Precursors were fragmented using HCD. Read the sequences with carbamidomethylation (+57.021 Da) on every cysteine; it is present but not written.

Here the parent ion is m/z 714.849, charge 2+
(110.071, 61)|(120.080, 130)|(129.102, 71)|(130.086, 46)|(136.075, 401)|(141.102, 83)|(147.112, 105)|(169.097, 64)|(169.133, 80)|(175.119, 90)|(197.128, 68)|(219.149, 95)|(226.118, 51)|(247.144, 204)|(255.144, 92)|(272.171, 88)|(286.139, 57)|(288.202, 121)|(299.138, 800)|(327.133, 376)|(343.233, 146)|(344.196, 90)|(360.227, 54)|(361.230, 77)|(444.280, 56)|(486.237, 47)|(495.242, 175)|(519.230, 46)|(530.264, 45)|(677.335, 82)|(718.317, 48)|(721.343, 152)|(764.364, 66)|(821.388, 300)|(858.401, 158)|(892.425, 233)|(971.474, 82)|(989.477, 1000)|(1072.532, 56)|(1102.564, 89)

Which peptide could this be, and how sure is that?
YYIPAGSFSGNPR
Confidence in the match: 99%

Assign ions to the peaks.
y1	175.119
y2	272.171
y5	530.264
y6	677.335
y7	764.364
y8	821.388
y9	892.425
y10	989.477
y10^2	495.242
y11	1102.564
b2	327.133
y2-NH3	255.144
y10-H2O	971.474
y10-H2O^2	486.237
a2	299.138
internal-PA-CO	141.102
internal-PA	169.097
internal-PAG	226.118
immonium F	120.080
immonium Y	136.075

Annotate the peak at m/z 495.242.
The ion y10^2 gives the peak at m/z 495.242; it corresponds to the last 10 residues (PAGSFSGNPR), charge 2+.

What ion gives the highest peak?
m/z 989.477 is labelled y10, which refers to the last 10 residues (PAGSFSGNPR), charge 1+.